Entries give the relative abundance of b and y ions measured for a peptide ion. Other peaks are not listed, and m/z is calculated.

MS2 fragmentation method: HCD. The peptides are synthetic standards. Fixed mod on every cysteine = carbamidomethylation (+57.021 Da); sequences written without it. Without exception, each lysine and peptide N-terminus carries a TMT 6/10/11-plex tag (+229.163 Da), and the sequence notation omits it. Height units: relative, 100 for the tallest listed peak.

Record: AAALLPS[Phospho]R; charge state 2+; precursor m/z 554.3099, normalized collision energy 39
```text
* 175.12 [15] (y1+)
* 301.21 [19] (b1+)
* 372.24 [15] (b2+)
* 443.28 [52] (b3+)
* 556.37 [100] (b4+)
* 669.45 [48] (b5+)
```

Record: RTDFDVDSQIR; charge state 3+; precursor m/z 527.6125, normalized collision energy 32
```text
* 175.12 [16] (y1+)
* 193.64 [2] (b1++)
* 244.16 [2] (b2++)
* 288.20 [3] (y2+)
* 301.68 [100] (b3++)
* 375.21 [3] (b4++)
* 416.26 [2] (y3+)
* 432.72 [64] (b5++)
* 482.26 [5] (b6++)
* 503.29 [39] (y4+)
* 539.77 [46] (b7++)
* 583.29 [8] (b8++)
* 602.35 [1] (b3+)
* 618.32 [23] (y5+)
* 647.32 [22] (b9++)
* 703.86 [6] (b10++)
* 717.39 [31] (y6+)
* 832.42 [8] (y7+)
* 864.44 [2] (b5+)
* 979.48 [37] (y8+)
* 1078.54 [1] (b7+)
* 1094.51 [1] (y9+)
* 1293.63 [2] (b9+)
```

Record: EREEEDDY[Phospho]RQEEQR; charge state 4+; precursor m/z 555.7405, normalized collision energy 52
```text
* 175.12 [100] (y1+)
* 258.16 [32] (b2++)
* 303.18 [87] (y2+)
* 322.68 [9] (b3++)
* 359.21 [42] (b1+)
* 387.20 [27] (b4++)
* 423.21 [5] (y6++)
* 432.22 [28] (y3+)
* 451.72 [21] (b5++)
* 509.24 [66] (b6++)
* 511.21 [4] (b9+++)
* 544.73 [15] (y7++)
* 561.26 [31] (y4+)
* 566.75 [74] (b7++)
* 689.32 [27] (y5+)
```

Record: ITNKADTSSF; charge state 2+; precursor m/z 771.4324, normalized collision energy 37
```text
* 166.09 [2] (y1+)
* 253.12 [2] (y2+)
* 343.25 [19] (b1+)
* 444.30 [15] (b2+)
* 493.82 [7] (b5++)
* 551.34 [100] (b6++)
* 558.34 [9] (b3+)
* 601.86 [13] (b7++)
* 645.38 [15] (b8++)
* 688.89 [9] (b9++)
* 915.60 [1] (b4+)
* 984.52 [5] (y7+)
* 1098.56 [6] (y8+)
* 1101.67 [2] (b6+)
* 1199.61 [18] (y9+)
```

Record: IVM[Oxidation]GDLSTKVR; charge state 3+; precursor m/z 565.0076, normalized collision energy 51
```text
* 175.12 [87] (y1+)
* 274.19 [11] (y2+)
* 316.23 [26] (y3++)
* 343.25 [100] (b1+)
* 366.75 [19] (y4++)
* 410.27 [4] (y5++)
* 442.32 [51] (b2+)
* 466.81 [21] (y6++)
* 524.32 [1] (y7++)
* 552.83 [3] (y8++)
* 589.36 [2] (b3+)
* 631.45 [6] (y3+)
* 732.49 [3] (y4+)
* 819.52 [8] (y5+)
* 874.49 [1] (b6+)
* 932.61 [9] (y6+)
* 961.52 [1] (b7+)
* 1104.66 [4] (y8+)
```

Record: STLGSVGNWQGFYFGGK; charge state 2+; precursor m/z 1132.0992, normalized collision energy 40
```text
* 317.20 [84] (b1+)
* 376.28 [41] (y1+)
* 418.25 [100] (b2+)
* 433.30 [48] (y2+)
* 490.32 [89] (y3+)
* 531.33 [56] (b3+)
* 588.36 [73] (b4+)
* 637.39 [65] (y4+)
* 675.39 [100] (b5+)
* 774.46 [24] (b6+)
* 800.45 [42] (y5+)
* 831.48 [26] (b7+)
* 945.52 [43] (b8+)
* 947.52 [16] (y6+)
* 1004.54 [30] (y7+)
* 1131.60 [9] (b9+)
* 1132.60 [17] (y8+)
* 1259.66 [5] (b10+)
* 1318.68 [6] (y9+)
```

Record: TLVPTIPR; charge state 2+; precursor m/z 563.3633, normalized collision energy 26
```text
* 175.12 [16] (y1+)
* 272.17 [24] (y2+)
* 331.22 [32] (b1+)
* 444.30 [37] (b2+)
* 543.37 [100] (b3+)
* 583.36 [79] (y5+)
* 682.42 [27] (y6+)
* 741.47 [23] (b5+)
* 795.51 [35] (y7+)
* 854.55 [76] (b6+)
* 951.61 [5] (b7+)
```

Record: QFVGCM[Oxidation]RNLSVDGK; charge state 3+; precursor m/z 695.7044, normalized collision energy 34
```text
* 358.23 [40] (b1+)
* 376.28 [10] (y1+)
* 433.30 [100] (y2+)
* 505.30 [20] (b2+)
* 548.32 [30] (y3+)
* 604.37 [20] (b3+)
* 647.39 [20] (y4+)
* 734.42 [20] (y5+)
* 826.91 [20] (b12++)
```

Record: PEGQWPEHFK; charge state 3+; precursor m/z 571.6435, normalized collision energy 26
```text
* 330.71 [82] (y3++)
* 376.28 [37] (y1+)
* 395.23 [2] (y4++)
* 443.75 [100] (y5++)
* 456.27 [10] (b2+)
* 513.29 [4] (b3+)
* 523.34 [85] (y2+)
* 536.79 [14] (y6++)
* 595.79 [53] (b8++)
* 629.33 [9] (y8++)
* 641.35 [79] (b4+)
* 660.40 [42] (y3+)
* 669.33 [16] (b9++)
* 789.45 [19] (y4+)
* 827.42 [93] (b5+)
* 886.50 [37] (y5+)
* 1053.52 [51] (b7+)
```

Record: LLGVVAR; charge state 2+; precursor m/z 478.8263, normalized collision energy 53
```text
* 175.12 [82] (y1+)
* 246.16 [12] (y2+)
* 343.25 [58] (b1+)
* 345.22 [8] (y3+)
* 444.29 [2] (y4+)
* 456.34 [37] (b2+)
* 501.31 [6] (y5+)
* 513.36 [100] (b3+)
* 612.43 [13] (b4+)
* 614.40 [4] (y6+)
```

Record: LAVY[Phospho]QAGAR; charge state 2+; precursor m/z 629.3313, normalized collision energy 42
```text
* 175.12 [100] (y1+)
* 246.16 [13] (y2+)
* 303.18 [27] (y3+)
* 343.25 [70] (b1+)
* 374.21 [20] (y4+)
* 414.29 [75] (b2+)
* 502.27 [11] (y5+)
* 513.36 [88] (b3+)
* 745.30 [12] (y6+)
* 756.39 [33] (b4+)
* 844.37 [13] (y7+)
* 884.45 [22] (b5+)
* 915.41 [38] (y8+)
* 955.49 [8] (b6+)
* 1012.51 [9] (b7+)
```